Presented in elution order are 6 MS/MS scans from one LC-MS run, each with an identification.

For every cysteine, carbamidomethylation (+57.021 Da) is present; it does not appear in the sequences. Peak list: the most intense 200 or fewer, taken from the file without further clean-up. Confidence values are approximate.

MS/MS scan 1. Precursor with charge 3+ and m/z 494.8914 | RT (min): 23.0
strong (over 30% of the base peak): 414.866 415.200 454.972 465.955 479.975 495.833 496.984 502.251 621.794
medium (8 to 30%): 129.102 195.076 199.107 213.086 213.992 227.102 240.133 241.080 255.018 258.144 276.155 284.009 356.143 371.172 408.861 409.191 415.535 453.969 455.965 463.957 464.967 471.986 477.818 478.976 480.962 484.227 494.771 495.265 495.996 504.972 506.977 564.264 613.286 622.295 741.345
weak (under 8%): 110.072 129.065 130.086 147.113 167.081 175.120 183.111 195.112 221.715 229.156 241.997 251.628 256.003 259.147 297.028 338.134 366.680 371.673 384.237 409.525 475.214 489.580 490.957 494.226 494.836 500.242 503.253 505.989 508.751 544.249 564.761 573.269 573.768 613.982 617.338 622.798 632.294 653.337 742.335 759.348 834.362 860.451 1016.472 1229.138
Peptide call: [-17.0265]-QEPEEKQEPEEK, 99%
Elemental formula: C62H95N15O27
Peak labels: y1+ at 147.113, y2+ at 276.155, y4+ at 502.251, y4++ at 251.628, y6+ at 759.348, y8+ at 1016.472, y8++ at 508.751, y9++ at 573.269, y10++ at 621.794, y10+++ at 414.866, b2+ at 241.080, b3+ at 338.134, y1-H2O+ at 129.102, y1-NH3+ at 130.086, y2-H2O+ at 258.144, y5-H2O+ at 613.286, y6-H2O+ at 741.345, y6-H2O++ at 371.172, y8-NH3++ at 500.242, y9-H2O++ at 564.264, b7-H2O+ at 834.362, a2+ at 213.086, int. EPE at 356.143, y2-H2O+ M+1 at 259.147, y6-H2O++ M+1 at 371.673, y10+++ M+1 at 415.200, y10+++ M+2 at 415.535, y4+ M+1 at 503.253, y9-H2O++ M+1 at 564.761, y9++ M+1 at 573.768, y10++ M+1 at 622.295, y10++ M+2 at 622.798

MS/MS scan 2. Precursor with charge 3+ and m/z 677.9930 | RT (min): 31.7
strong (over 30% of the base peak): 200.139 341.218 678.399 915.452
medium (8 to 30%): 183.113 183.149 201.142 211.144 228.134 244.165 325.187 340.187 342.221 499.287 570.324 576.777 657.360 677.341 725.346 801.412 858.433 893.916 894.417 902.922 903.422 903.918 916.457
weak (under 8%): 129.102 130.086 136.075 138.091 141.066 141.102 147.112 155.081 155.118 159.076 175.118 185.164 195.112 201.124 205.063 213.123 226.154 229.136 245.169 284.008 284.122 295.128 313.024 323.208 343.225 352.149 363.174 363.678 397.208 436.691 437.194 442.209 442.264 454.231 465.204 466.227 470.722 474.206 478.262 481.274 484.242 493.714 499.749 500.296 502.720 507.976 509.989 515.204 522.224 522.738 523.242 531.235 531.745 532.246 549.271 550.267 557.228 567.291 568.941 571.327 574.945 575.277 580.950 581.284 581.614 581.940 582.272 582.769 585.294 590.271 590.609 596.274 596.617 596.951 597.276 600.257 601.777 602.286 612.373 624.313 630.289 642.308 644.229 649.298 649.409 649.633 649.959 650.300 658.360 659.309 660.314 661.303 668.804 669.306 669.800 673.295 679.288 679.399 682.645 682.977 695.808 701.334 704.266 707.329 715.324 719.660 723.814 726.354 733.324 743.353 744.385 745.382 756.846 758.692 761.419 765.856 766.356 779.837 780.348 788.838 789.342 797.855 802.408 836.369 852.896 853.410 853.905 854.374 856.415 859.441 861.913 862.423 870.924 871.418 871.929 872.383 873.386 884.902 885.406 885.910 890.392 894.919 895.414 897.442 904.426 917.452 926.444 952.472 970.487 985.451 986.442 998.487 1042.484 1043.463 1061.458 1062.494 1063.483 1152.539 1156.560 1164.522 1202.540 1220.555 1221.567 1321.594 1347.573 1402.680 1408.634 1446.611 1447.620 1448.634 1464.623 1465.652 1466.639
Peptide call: NLPLEGSTGTM[+15.9949]GGGSSAGTPPK, 99%
Elemental formula: C83H138N24O33S
Peak labels: y1+ at 147.112, y2+ at 244.165, y3+ at 341.218, y4+ at 442.264, y5+ at 499.287, y6+ at 570.324, y7+ at 657.360, y8+ at 744.385, y9+ at 801.412, y10+ at 858.433, y11+ at 915.452, y12+ at 1062.494, y12++ at 531.745, y13++ at 582.272, y14+ at 1220.555, y15+ at 1321.594, y15++ at 661.303, y16+ at 1408.634, y17+ at 1465.652, y17++ at 733.324, y18++ at 797.855, y20++ at 902.922, y20+++ at 602.286, b2+ at 228.134, b3+ at 325.187, b10+ at 970.487, y1-H2O+ at 129.102, y1-NH3+ at 130.086, y2-H2O+ at 226.154, y3-H2O+ at 323.208, y4-NH3++ at 213.123, y5-H2O+ at 481.274, y11-H2O+ at 897.442, y12-CH4SO+ at 998.487, y12-CH4SO++ at 499.749, y12-H2O++ at 522.738, y12-NH3++ at 523.242, y14-CH4SO+ at 1156.560, y14-H2O+ at 1202.540, y14-H2O++ at 601.777, y16-H2O++ at 695.808, y17-CH4SO++ at 701.334, y18-CH4SO++ at 765.856, y18-H2O++ at 788.838, y20-CH4SO++ at 870.924, y20-H2O++ at 893.916, b10-H2O+ at 952.472, a2+ at 200.139, int. TG-H2O at 141.066, int. TG at 159.076, int. LP-CO at 183.149, int. PP at 195.112, int. M[+15.9949]G at 205.063, int. LP at 211.144, int. PLE at 340.187, int. PLEG at 397.208, int. PLEGS at 484.242, a2+ M+1 at 201.142, b2+ M+1 at 229.136, y2+ M+1 at 245.169, y3+ M+1 at 342.221, y3+ M+2 at 343.225, y5+ M+1 at 500.296, y12++ M+1 at 532.246, y6+ M+1 at 571.327, y13++ M+1 at 582.769, y7+ M+1 at 658.360, y8+ M+1 at 745.382, y18-CH4SO++ M+1 at 766.356, y18-H2O++ M+1 at 789.342, y9+ M+1 at 802.408, y10+ M+1 at 859.441, y20-CH4SO++ M+1 at 871.418, y20-H2O++ M+1 at 894.417, y20-H2O++ M+2 at 894.919, y20-H2O++ M+3 at 895.414, y20++ M+1 at 903.422, y20++ M+2 at 903.918, y20++ M+3 at 904.426, y11+ M+1 at 916.457, y11+ M+2 at 917.452, y14+ M+1 at 1221.567

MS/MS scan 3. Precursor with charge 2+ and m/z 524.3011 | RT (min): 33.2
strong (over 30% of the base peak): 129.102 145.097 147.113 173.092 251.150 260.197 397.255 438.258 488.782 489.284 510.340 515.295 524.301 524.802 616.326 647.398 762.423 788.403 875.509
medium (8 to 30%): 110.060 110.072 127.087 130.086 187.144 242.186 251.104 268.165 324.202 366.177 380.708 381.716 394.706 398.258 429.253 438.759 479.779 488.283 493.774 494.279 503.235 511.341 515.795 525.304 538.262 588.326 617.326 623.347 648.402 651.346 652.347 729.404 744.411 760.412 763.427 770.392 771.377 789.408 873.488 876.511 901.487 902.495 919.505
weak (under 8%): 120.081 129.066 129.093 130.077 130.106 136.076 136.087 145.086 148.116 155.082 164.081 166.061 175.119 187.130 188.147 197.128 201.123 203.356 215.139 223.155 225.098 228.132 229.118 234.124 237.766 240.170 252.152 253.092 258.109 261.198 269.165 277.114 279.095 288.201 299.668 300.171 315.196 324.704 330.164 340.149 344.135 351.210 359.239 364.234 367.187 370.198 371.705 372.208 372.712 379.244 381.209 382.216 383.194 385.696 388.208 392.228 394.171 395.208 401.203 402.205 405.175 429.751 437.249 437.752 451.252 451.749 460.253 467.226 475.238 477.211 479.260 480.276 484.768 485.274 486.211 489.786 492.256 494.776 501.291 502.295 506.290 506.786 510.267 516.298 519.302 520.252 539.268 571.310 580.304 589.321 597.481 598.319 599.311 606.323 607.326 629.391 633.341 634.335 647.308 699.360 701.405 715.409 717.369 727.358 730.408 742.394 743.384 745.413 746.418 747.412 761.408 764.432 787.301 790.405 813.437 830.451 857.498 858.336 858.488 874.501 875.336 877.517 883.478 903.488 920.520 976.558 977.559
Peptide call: ATLDHLHLK, 99%
Elemental formula: C47H78N14O13
Peak labels: y1+ at 147.113, y2+ at 260.197, y3+ at 397.255, y4+ at 510.340, y5+ at 647.398, y5++ at 324.202, y6+ at 762.423, y6++ at 381.716, y7+ at 875.509, y7++ at 438.258, y8+ at 976.558, y8++ at 488.782, b2+ at 173.092, b4+ at 401.203, b5+ at 538.262, b6+ at 651.346, b7+ at 788.403, b7++ at 394.706, b8+ at 901.487, b8++ at 451.252, y1-H2O+ at 129.102, y1-NH3+ at 130.086, y2-H2O+ at 242.186, y3-H2O+ at 379.244, y6-H2O+ at 744.411, y6-H2O++ at 372.712, y7-H2O+ at 857.498, y7-NH3+ at 858.488, y7-H2O++ at 429.253, y8-H2O++ at 479.779, b2-H2O+ at 155.082, b3-H2O+ at 268.165, b4-H2O+ at 383.194, b5-H2O+ at 520.252, b6-H2O+ at 633.341, b7-H2O+ at 770.392, b7-H2O++ at 385.696, b8-H2O+ at 883.478, a2+ at 145.097, a5+ at 510.267, a6+ at 623.347, a7+ at 760.412, a8+ at 873.488, parent-H2O++ at 515.295, parent++ at 524.301, int. TL-CO at 187.144, int. TL-H2O at 197.128, int. LD-CO at 201.123, int. TL at 215.139, int. HL-CO at 223.155, int. DH-CO at 225.098, int. LD at 229.118, int. HL at 251.150, int. DH at 253.092, int. TLD at 330.164, int. LHL at 364.234, int. LDH at 366.177, int. HLH at 388.208, int. TLDH at 467.226, int. LDHL at 479.260, int. HLHL at 501.291, int. DHLH at 503.235, immonium H at 110.072, y1-H2O+ M+1 at 130.106, y1+ M+1 at 148.116, int. TL-CO M+1 at 188.147, int. HL M+1 at 252.152, y2+ M+1 at 261.198, y5++ M+1 at 324.704, y6++ M+1 at 382.216, b7++ M+1 at 395.208, y3+ M+1 at 398.258, b4+ M+1 at 402.205, y7-H2O++ M+1 at 429.751, y7++ M+1 at 438.759, y8-H2O++ M+1 at 480.276, y8++ M+1 at 489.284, y8++ M+2 at 489.786, int. HLHL M+1 at 502.295, y4+ M+1 at 511.341, parent-H2O++ M+1 at 515.795, parent-H2O++ M+2 at 516.298, parent++ M+1 at 524.802, parent++ M+2 at 525.304, b5+ M+1 at 539.268, y5+ M+1 at 648.402, b6+ M+1 at 652.347, y6-H2O+ M+1 at 745.413, y6-H2O+ M+2 at 746.418, a7+ M+1 at 761.408, y6+ M+1 at 763.427, y6+ M+2 at 764.432, b7+ M+1 at 789.408, b7+ M+2 at 790.405, y7+ M+1 at 876.511, y7+ M+2 at 877.517, b8+ M+1 at 902.495, y8+ M+1 at 977.559

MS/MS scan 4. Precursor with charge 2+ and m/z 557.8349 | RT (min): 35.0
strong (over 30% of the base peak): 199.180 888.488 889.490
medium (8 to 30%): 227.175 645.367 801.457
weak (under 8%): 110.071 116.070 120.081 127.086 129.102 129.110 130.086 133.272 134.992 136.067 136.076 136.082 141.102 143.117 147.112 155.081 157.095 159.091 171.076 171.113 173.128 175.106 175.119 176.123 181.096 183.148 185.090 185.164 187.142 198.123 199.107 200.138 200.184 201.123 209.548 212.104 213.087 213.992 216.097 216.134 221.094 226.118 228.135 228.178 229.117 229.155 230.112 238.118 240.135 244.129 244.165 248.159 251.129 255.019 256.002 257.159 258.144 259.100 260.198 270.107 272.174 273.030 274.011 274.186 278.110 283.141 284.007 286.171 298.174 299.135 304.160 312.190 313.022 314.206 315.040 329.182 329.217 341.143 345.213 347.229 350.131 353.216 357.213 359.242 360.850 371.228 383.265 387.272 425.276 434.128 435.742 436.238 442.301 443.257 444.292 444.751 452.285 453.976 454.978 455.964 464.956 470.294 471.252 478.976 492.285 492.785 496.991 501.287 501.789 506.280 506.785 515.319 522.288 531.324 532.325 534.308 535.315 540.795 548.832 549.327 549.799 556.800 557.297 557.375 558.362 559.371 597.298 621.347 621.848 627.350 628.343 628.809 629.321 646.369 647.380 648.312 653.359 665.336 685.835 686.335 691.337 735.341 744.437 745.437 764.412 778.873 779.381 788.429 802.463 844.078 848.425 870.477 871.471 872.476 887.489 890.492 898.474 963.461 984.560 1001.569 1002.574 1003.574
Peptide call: ILSGVNSGLVR, 99%
Elemental formula: C48H87N15O15
Peak labels: y1+ at 175.119, y2+ at 274.186, y3+ at 387.272, y4+ at 444.292, y5+ at 531.324, y6+ at 645.367, y7+ at 744.437, y8+ at 801.457, y9+ at 888.488, y9++ at 444.751, y10+ at 1001.569, y10++ at 501.287, b2+ at 227.175, b3+ at 314.206, b4+ at 371.228, b5+ at 470.294, y2-NH3+ at 257.159, y6-H2O+ at 627.350, y6-NH3+ at 628.343, y9-H2O+ at 870.477, y9-H2O++ at 435.742, y9-NH3++ at 436.238, y10-H2O++ at 492.285, b4-H2O+ at 353.216, b5-H2O+ at 452.285, b7-H2O+ at 653.359, a2+ at 199.180, a5+ at 442.301, parent-H2O++ at 548.832, int. GV-CO at 129.102, int. GL-CO at 143.117, int. GV at 157.095, int. GL at 171.113, int. LS-CO at 173.128, int. LS at 201.123, int. SGV-H2O at 226.118, int. LSG-H2O at 240.135, int. SGV at 244.129, int. LSG at 258.144, int. LSGV at 357.213, y1+ M+1 at 176.123, a2+ M+1 at 200.184, b2+ M+1 at 228.178, y10-H2O++ M+1 at 492.785, y10++ M+1 at 501.789, y5+ M+1 at 532.325, y6+ M+1 at 646.369, y7+ M+1 at 745.437, y8+ M+1 at 802.463, y9+ M+1 at 889.490, y9+ M+2 at 890.492, y10+ M+1 at 1002.574, y10+ M+2 at 1003.574

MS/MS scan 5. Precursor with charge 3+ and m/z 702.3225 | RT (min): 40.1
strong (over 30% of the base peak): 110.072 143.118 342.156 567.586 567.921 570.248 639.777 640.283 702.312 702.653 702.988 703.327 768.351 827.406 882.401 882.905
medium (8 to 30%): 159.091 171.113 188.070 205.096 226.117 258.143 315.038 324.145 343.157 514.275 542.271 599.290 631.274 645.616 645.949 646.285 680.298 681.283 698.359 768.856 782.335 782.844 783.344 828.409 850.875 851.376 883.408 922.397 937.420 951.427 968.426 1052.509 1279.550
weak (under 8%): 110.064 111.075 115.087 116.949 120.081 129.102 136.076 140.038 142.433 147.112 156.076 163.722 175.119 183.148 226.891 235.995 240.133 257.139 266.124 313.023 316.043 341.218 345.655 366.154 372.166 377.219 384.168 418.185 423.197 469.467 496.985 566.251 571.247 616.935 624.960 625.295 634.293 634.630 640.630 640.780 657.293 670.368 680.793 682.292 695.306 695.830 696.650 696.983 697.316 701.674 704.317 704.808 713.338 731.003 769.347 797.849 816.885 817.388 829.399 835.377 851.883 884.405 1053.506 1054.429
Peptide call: AVSFHGVEPQMSHQPMHW, 99%
Elemental formula: C94H133N27O25S2
Peak labels: y1+ at 205.096, y2+ at 342.156, y4+ at 570.248, y6++ at 418.185, y7+ at 922.397, y10++ at 639.777, y13++ at 782.335, y14++ at 850.875, y16+++ at 645.616, b2+ at 171.113, b3+ at 258.143, b5+ at 542.271, b6+ at 599.290, b7+ at 698.359, b8+ at 827.406, b10+ at 1052.509, b13++ at 704.317, b14++ at 768.351, b15++ at 816.885, b16++ at 882.401, y2-H2O+ at 324.145, y5-NH3+ at 681.283, y10-NH3++ at 631.274, b3-H2O+ at 240.133, a2+ at 143.118, a5+ at 514.275, a7+ at 670.368, parent-NH3+++ at 696.650, int. PQ at 226.117, int. HQ at 266.124, int. SFH at 372.166, int. HGVE at 423.197, immonium H at 110.072, immonium F at 120.081, immonium W at 159.091, immonium H M+1 at 111.075, y2+ M+1 at 343.157, y4+ M+1 at 571.247, y10++ M+1 at 640.283, y10++ M+2 at 640.780, y16+++ M+1 at 645.949, y16+++ M+2 at 646.285, y5-NH3+ M+1 at 682.292, parent-NH3+++ M+1 at 696.983, parent-NH3+++ M+2 at 697.316, b14++ M+1 at 768.856, b15++ M+1 at 817.388, b8+ M+1 at 828.409, y14++ M+1 at 851.376, y14++ M+2 at 851.883, b16++ M+1 at 882.905, b16++ M+2 at 883.408, b10+ M+1 at 1053.506

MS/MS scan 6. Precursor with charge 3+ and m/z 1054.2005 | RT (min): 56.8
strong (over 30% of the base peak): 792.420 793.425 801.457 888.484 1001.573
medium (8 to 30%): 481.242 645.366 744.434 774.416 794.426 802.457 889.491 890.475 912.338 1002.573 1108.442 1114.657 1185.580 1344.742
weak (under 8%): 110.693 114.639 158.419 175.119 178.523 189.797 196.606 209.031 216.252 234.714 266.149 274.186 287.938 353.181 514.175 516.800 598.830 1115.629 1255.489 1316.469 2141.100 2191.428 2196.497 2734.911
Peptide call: AGPPASPTLPWDPDDADITEILSGVNSGLVR, 90%
Elemental formula: C139H218N36O48
Peak labels: y1+ at 175.119, y2+ at 274.186, y6+ at 645.366, y7+ at 744.434, y8+ at 801.457, y9+ at 888.484, y10+ at 1001.573, y11+ at 1114.657, y13+ at 1344.742, b6+ at 481.242, b9+ at 792.420, b9-H2O+ at 774.416, int. PPA at 266.149, int. PPAS at 353.181, int. PDDAD at 514.175, b9+ M+1 at 793.425, b9+ M+2 at 794.426, y8+ M+1 at 802.457, y9+ M+1 at 889.491, y10+ M+1 at 1002.573

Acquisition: Species: Homo sapiens. Spectra were acquired by HCD fragmentation.